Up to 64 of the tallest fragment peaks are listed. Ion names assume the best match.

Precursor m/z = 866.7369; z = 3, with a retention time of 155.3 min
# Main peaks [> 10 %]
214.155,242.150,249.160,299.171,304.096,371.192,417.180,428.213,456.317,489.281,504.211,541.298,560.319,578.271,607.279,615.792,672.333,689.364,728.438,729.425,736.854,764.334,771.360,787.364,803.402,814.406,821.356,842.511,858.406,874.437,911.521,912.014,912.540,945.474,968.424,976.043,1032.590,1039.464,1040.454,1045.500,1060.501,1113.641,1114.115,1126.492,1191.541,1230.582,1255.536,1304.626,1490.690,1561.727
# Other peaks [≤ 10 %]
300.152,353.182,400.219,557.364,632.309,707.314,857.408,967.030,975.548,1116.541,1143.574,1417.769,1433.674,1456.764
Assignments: 578.271 [y5], 707.314 [y6], 764.334 [y7], 821.356 [y8], 968.424 [y9], 1039.464 [y10], 1126.492 [y11], 1255.536 [y12], 304.096 [b2], 417.180 [b3], 504.211 [b4], 632.309 [b5], 1045.500 [b9], 1116.541 [b10], 1230.582 [b11], 615.792 [b11^2], 672.333 [b12^2], 736.854 [b13^2], 607.279 [b11-NH3^2], 771.360 [b14-H2O^2], 299.171 [int(ANL)], 400.219 [int(SKPS)], 428.213 [int(ANLE)]
Top hit: [Carbamidomethyl]-MDLSKPSTQANLESAFGGESMANR (confidence 55%) or MD[Carbamidomethyl]LSKPSTQANLESAFGGESMANR (confidence 10%) or M[Carbamidomethyl]DLSKPSTQANLESAFGGESMANR (confidence 5%)
Neutral mass: 2597.189 Da

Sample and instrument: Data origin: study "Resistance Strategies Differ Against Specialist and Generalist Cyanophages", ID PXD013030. The sample: organism: Synechococcus; treatment: cyanophage infection. Protease used: trypsin. Fragmentation was carried out by HCD, with Q Exactive as the instrument.